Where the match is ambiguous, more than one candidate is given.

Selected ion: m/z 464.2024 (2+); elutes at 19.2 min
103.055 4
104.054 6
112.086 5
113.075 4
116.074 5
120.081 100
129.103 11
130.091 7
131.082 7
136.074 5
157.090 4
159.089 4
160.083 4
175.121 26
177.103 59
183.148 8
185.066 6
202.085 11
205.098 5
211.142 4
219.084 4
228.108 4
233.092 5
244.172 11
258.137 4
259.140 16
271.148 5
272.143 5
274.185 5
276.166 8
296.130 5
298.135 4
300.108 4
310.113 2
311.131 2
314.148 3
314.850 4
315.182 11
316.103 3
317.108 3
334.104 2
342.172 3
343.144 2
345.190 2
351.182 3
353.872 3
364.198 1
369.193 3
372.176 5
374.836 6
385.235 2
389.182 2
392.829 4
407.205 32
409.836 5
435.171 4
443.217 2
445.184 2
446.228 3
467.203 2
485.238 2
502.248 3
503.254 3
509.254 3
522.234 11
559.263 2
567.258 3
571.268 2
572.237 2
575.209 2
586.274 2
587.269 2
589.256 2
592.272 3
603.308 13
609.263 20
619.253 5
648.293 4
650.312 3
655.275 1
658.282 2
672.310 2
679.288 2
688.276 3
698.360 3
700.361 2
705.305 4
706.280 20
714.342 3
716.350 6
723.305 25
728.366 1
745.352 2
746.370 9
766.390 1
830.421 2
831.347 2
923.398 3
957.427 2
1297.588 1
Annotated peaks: 175.121 [y_1 +R], 276.166 [y_2 +T], 407.205 [y_3 +M], 522.234 [y_4 +D], 609.263 [y_5 +S], 723.305 [y_6 +N], 205.098 [b_2 +GF], 259.140 [y_2-NH3], 296.130 [y_5-H2O^2], 705.305 [y_6-H2O], 706.280 [y_6-NH3], 177.103 [a_2], 317.108 [internal NSD], 334.104 [internal SDM], 104.054 [imm(M)], 112.086 [imm(R-NH3)], 120.081 [imm(F)]
Possible sequences:
- GFNSDMTR	99%
Chemical formula: C37H58N12O14S | Calculated monoisotopic mass: 926.3916 Da | Error: -1.5 ppm | Bonds covered: 6 of 7 | From protein: Xaa-Pro aminopeptidase (Cgl1620, Q8NQ32) | Location: 229-236 | Protein's organism: Corynebacterium glutamicum | Residues whose order the peaks leave open: G1-F2

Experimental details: Sampled organism(s): Corynebacterium glutamicum ATCC 13032. The sample: strain: ATCC 13032; genotype: wild type; material: cells; medium: glucose minimal medium; time: late exponential phase; treatment: regular iron; dose: 36 µM iron. The proteins underwent trypsin digestion. Note that the instrument was TripleTOF 6600.